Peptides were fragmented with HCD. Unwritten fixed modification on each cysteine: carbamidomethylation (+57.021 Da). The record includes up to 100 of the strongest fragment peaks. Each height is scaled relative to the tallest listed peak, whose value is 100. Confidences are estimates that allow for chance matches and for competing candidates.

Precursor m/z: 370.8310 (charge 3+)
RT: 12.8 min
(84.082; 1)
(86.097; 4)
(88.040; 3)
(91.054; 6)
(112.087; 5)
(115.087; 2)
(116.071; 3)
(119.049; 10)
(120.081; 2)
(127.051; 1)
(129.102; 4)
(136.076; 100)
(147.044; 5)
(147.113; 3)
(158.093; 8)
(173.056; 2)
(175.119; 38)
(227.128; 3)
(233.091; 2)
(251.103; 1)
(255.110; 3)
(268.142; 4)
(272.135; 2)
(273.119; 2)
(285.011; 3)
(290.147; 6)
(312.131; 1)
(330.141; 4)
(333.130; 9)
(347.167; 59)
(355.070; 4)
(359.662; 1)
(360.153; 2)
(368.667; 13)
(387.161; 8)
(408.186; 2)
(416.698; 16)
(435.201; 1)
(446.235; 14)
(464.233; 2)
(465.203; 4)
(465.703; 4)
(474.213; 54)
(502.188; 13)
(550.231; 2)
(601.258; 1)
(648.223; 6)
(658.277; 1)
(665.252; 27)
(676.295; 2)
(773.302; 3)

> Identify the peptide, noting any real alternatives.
{"YDRDDVGDR": "almost certain, 99%"}

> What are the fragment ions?
136.076 immonium Y, 347.167 y(3), 474.213 y(8)(2+), 175.119 y(1), 665.252 b(5), 416.698 y(7)(2+), 446.235 y(4), 502.188 DRDD internal, 333.130 b(5)(2+), 387.161 DRD internal, 158.093 y(1)-17, 648.223 b(5)-17, 290.147 y(2), 112.087 immonium R-17, 465.703 y(8)-17(2+), 465.203 y(8)-18(2+), 330.141 y(3)-17, 88.040 immonium D, 173.056 GD internal, 408.186 y(7)-17(2+), 272.135 y(2)-18, 273.119 y(2)-17, 676.295 y(6), 550.231 b(4), 658.277 y(6)-18, 251.103 a(2), 435.201 b(3)

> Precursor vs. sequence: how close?
m/z calculated: 370.8319. Resulting error: -2.3 ppm.

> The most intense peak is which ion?
What appears at m/z 136.076 is immonium Y, namely the immonium ion of tyrosine.

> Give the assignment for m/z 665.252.
m/z 665.252 represents b(5), namely the first 5 residues (YDRDD), charge 1+.